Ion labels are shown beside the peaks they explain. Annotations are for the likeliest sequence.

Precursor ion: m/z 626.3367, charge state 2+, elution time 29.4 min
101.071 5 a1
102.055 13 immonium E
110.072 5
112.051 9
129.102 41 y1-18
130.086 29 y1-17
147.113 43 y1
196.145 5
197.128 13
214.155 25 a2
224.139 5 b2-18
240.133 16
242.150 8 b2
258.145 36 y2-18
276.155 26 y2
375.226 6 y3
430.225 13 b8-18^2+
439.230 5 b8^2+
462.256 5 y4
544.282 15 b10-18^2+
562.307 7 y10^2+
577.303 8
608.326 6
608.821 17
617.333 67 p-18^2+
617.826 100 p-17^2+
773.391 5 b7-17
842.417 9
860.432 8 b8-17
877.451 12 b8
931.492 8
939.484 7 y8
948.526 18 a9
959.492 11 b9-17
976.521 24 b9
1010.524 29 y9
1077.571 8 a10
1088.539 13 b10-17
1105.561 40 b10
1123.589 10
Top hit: QLASRYASVEK (prob. 0.99)
Mods: none
Matched intensity: 85%
Cleavages seen: 7 of 10
Organism: Homo sapiens

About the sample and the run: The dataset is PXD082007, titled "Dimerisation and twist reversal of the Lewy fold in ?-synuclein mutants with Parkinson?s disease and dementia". The sample comes from Homo sapiens. The sample: material: brain; extract: sarkosyl-insoluble fraction; method: label-free LC-MS/MS, Q Exactive Plus. Digestion: trypsin. Fragmentation was done with HCD.